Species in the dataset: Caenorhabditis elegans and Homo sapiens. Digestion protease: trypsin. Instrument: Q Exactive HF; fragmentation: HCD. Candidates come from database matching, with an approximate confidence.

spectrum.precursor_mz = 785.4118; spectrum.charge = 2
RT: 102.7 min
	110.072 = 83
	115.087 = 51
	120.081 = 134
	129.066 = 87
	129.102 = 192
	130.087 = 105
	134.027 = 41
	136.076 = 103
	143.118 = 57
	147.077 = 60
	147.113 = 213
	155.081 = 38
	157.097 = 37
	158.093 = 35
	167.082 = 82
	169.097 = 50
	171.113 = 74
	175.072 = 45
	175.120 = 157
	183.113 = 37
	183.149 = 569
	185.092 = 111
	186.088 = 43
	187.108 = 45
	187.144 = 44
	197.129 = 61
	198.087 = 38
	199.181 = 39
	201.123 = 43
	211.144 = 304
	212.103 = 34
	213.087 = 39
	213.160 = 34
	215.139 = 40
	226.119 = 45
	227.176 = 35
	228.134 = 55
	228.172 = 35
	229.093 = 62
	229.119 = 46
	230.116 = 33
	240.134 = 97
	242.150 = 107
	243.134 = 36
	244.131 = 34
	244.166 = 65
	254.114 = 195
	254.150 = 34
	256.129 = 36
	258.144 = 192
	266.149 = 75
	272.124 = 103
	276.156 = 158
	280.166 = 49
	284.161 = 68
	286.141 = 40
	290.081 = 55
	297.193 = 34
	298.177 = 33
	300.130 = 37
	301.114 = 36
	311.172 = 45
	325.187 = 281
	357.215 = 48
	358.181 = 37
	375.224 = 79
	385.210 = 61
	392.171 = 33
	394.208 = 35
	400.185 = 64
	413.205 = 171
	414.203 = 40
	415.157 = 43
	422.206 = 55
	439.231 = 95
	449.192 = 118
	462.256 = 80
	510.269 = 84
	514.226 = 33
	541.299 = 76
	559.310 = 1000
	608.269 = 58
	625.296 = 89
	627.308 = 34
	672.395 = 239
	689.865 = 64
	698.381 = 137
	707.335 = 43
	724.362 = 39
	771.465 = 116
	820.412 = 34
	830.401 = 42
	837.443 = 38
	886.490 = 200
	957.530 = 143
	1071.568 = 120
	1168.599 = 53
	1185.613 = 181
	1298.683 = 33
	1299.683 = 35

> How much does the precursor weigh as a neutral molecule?
Evaluating 2 × (m/z − 1.00728) gives 1568.809 Da.

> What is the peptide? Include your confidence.
SSPLNNADVLPSVEK
Certainty: very strong, 99%

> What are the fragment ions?
* 147.113 = y_1
* 276.156 = y_2
* 375.224 = y_3
* 462.256 = y_4
* 559.310 = y_5
* 672.395 = y_6
* 771.465 = y_7
* 886.490 = y_8
* 957.530 = y_9
* 1071.568 = y_10
* 1185.613 = y_11
* 698.381 = y_13^2
* 175.072 = b_2
* 272.124 = b_3
* 385.210 = b_4
* 129.102 = y_1-H2O
* 130.087 = y_1-NH3
* 258.144 = y_2-H2O
* 357.215 = y_3-H2O
* 541.299 = y_5-H2O
* 689.865 = y_13-NH3^2
* 254.114 = b_3-H2O
* 147.077 = a_2
* 244.131 = a_3
* 157.097 = internal SP-CO
* 158.093 = internal NA-CO
* 167.082 = internal SP-H2O
* 169.097 = internal SV-H2O
* 183.149 = internal PL-CO
* 185.092 = internal SP
* 186.088 = internal NA
* 187.108 = internal SV
* 201.123 = internal VE-CO
* 211.144 = internal PL
* 213.160 = internal VL
* 228.134 = internal LN
* 229.093 = internal NN
* 229.119 = internal VE
* 266.149 = internal PSV-H2O
* 280.166 = internal SPL-H2O
* 284.161 = internal PSV
* 286.141 = internal ADV
* 298.177 = internal SPL
* 300.130 = internal NNA
* 301.114 = internal NAD
* 325.187 = internal PLN
* 400.185 = internal NADV
* 413.205 = internal PSVE
* 415.157 = internal NNAD
* 439.231 = internal PLNN
* 510.269 = internal PLNNA
* 625.296 = internal PLNNAD